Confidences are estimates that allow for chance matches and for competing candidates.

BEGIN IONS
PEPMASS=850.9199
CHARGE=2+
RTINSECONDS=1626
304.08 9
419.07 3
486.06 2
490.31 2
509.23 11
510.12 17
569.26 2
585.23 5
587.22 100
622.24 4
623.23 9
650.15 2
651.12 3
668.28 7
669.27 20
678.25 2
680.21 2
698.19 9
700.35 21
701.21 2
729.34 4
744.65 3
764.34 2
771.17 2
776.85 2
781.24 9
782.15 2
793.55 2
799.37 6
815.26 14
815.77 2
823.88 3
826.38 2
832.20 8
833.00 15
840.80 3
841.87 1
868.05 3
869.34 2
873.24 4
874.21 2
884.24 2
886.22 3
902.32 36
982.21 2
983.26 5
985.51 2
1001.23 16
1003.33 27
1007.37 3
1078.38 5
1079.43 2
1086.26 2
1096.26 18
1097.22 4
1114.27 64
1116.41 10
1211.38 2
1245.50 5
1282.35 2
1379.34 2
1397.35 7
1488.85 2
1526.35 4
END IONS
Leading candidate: VLDQELTSDLPADER - very strong
Modified residues: none; Formula: C71H117N19O29; Monoisotopic mass: 1699.8265 Da; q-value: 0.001; Source protein: Probable translation initiation factor IF-2 (infB, Q9HNQ2); Protein positions: 567-581; Organism: Halobacterium salinarum; Measured neutral mass: 1699.825 Da
Ions assigned: y2 at 304.08, y3 at 419.07, b5 at 585.23, y5 at 587.22, y11²⁺ at 623.23, b6-H2O at 680.21, b6 at 698.19, y6 at 700.35, y6 iso1 at 701.21, y13²⁺ at 744.65, b7-H2O at 781.24, b7-H2O iso1 at 782.15, b7 at 799.37, y7 at 815.26, b8-NH3 at 869.34, y8-H2O at 884.24, b8 at 886.22, y8 at 902.32, b9-H2O at 983.26, b9 at 1001.23, y9 at 1003.33, b10 at 1114.27, y10 at 1116.41, y11 at 1245.50

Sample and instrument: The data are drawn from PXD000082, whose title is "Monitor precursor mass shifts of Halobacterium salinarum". The study's record names Halobacterium salinarum and Homo sapiens. Recorded for this sample: strain: NRC-1; material: gas vesicle-depleted cell lysate; medium: complex Halobacterium medium with trace metals (CM+). The protease used was trypsin. Acquisition details: instrument LTQ Orbitrap, fragmentation CID. MS2 resolution: low (0.5 m/z tolerance).